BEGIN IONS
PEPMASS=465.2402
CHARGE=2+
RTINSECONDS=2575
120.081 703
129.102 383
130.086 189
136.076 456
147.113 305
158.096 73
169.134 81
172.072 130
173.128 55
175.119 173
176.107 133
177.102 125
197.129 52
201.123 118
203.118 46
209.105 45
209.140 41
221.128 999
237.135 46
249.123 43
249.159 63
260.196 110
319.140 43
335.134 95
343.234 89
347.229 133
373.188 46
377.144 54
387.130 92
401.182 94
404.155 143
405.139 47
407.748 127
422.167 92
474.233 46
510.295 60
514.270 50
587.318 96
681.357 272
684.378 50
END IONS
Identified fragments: 221.128 (a_2); 120.081 (imm(F)); 136.076 (imm(Y)); 129.102 (y_1-18); 147.113 (y_1); 681.357 (y_6); 130.086 (y_1-17); 347.229 (y_3); 172.072 (int GN); 201.123 (int SI); 260.196 (y_2); 335.134 (int GNY); 422.167 (int GNYS); 510.295 (y_4); 173.128 (int SI-28); 249.123 (b_2); 319.140 (int FGN)
Rank 1: TFGNYSIK [0.99]
Mods: none | Elemental formula: C43H64N10O13 | Precursor error: +0.4 ppm | Bond coverage: 5 of 7 | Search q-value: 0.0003 | Organism: Treponema denticola | Precursor neutral mass: 928.466 Da | Residues the ladder does not order: T1-F2, G3-N4

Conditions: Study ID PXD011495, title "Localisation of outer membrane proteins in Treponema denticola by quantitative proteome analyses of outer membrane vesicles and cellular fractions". The sample analysed here came from Treponema denticola ATCC 35405. Experimental condition: strain: ATCC 35405. Protein digestion was performed with trypsin. Recorded on Q Exactive.